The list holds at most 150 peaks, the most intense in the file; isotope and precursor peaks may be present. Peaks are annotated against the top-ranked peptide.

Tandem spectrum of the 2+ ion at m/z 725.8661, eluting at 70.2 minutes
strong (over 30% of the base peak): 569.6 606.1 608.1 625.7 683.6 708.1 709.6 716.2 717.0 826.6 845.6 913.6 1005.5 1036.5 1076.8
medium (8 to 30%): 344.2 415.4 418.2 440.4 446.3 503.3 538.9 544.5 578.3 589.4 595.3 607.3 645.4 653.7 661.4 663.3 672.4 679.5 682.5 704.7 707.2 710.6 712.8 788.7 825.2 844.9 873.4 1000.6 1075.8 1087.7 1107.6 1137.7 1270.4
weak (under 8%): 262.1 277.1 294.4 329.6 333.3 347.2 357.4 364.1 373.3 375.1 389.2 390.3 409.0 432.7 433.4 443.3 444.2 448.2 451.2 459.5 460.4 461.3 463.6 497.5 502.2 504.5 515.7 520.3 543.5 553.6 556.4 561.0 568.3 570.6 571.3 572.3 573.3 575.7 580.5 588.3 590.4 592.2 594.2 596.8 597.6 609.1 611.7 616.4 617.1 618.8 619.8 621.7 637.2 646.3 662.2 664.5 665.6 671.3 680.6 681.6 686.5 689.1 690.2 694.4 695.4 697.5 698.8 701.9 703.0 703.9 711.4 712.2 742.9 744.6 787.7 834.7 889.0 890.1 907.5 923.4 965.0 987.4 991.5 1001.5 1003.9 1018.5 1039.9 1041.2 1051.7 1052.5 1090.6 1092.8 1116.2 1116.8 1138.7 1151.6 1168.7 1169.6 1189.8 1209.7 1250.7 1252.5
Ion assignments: y2+ +YR[+6.0201] = 344.2, y3+ +A = 415.4, y4+ +Y = 578.3, y6+ +PL = 788.7, y7+ +G = 845.6, y8+ +C[+57.0215] = 1005.5, y8++ = 503.3, y9+ +A = 1076.8, y9++ = 538.9, y10+ +L = 1189.8, y10++ = 595.3, b3+ +GGF = 262.1, b5+ +LA = 446.3, b6+ +C[+57.0215] = 606.1, b7+ +G = 663.3, b9+ +PL = 873.4, b10+ +Y = 1036.5, b11+ +A = 1107.6, b12+ +Y = 1270.4, b6-H2O+ = 588.3, b7-H2O+ = 645.4, b10-H2O+ = 1018.5, a4+ = 347.2, a5+ = 418.2, b7-H2O+ isotope = 646.3, b7+ isotope = 664.5
Call: GGFLAC[+57.0215]GPLYAYR[+6.0201] [very strong]
Calculated monoisotopic mass: 1449.7170 Da
Explained intensity: 33%
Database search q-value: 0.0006
Source protein: Integrin alpha-1 (Itga1, Q3V3R4)
Residues: 125-137
Taxon: Mus musculus
Observed mass: 1449.718 Da
Residues the ladder does not order: G1-F3, P8-L9

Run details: Organism of origin: Mus musculus. The sample: strain: TtT/GF; material: cultured cells; silac mix: vehicle (light) and SB431542 TGFβ receptor I inhibitor (heavy); fraction: fraction 15. The digest was prepared with trypsin. The data come from LTQ Orbitrap. Fragments were measured at unit resolution, so match them within 0.5 m/z.